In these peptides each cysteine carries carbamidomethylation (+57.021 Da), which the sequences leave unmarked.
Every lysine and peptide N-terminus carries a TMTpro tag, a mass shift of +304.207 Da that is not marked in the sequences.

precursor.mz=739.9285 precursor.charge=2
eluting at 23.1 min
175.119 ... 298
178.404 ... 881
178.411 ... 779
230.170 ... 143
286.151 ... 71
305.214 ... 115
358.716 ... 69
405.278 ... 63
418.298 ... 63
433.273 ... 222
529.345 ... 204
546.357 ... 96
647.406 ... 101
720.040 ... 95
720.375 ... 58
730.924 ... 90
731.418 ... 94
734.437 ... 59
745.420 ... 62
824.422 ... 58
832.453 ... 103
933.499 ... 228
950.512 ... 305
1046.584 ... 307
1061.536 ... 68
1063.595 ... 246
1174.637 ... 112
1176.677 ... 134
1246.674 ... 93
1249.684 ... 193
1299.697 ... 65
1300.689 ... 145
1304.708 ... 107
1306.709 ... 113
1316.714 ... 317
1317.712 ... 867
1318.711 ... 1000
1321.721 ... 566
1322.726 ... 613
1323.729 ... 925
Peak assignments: 175.119 y1; 529.345 y4; 745.420 y6; 832.453 y7; 933.499 y8; 1046.584 y9; 433.273 b1; 546.357 b2; 647.406 b3; 734.437 b4; 950.512 b6; 1063.595 b7; 1176.677 b8; 286.151 y2-NH3; 405.278 a1; 730.924 precursor-H2O^2+; 731.418 precursor-NH3^2+; 305.214 whole tag
Possible sequences:
1. QLTSSELLQR - 99%
Mods: only the fixed ones; Calculated monoisotopic mass: 1477.8425 Da; Cleavages seen: 8 of 9; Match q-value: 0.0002; Species: Homo sapiens; Precursor neutral mass: 1477.842 Da; Order not shown by the fragments: S5-E6

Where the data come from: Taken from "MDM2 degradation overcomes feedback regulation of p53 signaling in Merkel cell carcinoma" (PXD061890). The sample analysed here came from Homo sapiens. The peptides come from proteins digested with trypsin. Spectra were recorded on Orbitrap Fusion Lumos using HCD fragmentation.